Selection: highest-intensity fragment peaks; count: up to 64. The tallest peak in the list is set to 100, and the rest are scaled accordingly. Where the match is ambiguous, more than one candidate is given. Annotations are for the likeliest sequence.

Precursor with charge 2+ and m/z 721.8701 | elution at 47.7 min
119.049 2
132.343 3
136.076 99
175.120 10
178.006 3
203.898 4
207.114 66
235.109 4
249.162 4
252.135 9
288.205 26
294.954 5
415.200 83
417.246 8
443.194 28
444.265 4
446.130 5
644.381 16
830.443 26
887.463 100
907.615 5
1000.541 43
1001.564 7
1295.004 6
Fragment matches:
* 175.120 = y1 +R
* 288.205 = y2 +L
* 417.246 = y3 +E
* 644.381 = y5 +NL
* 830.443 = y7 +GE
* 887.463 = y8 +G
* 1000.541 = y9 +L
* 443.194 = b4
* 252.135 = a3
* 415.200 = a4
* 207.114 = internal AY-CO
* 235.109 = internal AY
* 136.076 = imm. Y
Top hit: [-17.0265]-QPAYLGGENLELR, firm, 99%
Mods: cyclisation to pyroglutamate on the N-terminus
Molecular formula: C64H99N17O21
Calculated monoisotopic mass: 1441.7201 Da
Backbone bonds with an ion: 7 of 12
Source protein: Chromodomain-helicase-DNA-binding protein 2 (CHD2, O14647)
Stretches of unproven order: Q1-Y4, G7-E8, N9-L10

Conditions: Taxon: Homo sapiens. Digestion was done with trypsin. Fragmented using HCD.